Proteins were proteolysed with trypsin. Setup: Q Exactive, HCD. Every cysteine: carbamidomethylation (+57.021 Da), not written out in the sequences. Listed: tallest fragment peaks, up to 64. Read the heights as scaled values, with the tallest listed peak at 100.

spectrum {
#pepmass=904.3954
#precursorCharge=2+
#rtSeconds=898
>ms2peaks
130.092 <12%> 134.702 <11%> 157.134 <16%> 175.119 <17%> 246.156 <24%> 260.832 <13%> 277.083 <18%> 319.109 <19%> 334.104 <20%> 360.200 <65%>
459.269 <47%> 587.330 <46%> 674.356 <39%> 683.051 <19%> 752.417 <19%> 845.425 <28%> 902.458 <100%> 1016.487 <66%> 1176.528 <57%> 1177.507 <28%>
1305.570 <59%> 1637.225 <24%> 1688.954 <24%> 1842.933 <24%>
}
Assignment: AINGM[Oxidation]ECNGGNSGAVNAR - very high
Mods: oxidation on M5; Chemical formula: C68H114N26O28S2; Monoisotopic mass: 1806.7737 Da; Precursor error: +1.4 ppm; Intensity explained: 76%; Bond coverage: 11 of 17; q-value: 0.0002; Order not shown by the fragments: A1-M5, G10-N11, G13-A14
Interpreted peaks: 175.119 is y1, 246.156 is y2, 360.200 is y3, 459.269 is y4, 587.330 is y6, 674.356 is y7, 845.425 is y9, 902.458 is y10, 1016.487 is y11, 1176.528 is y12, 1305.570 is y13, 157.134 is a2, 277.083 is internal M[Oxidation]E, 319.109 is internal NGM[Oxidation]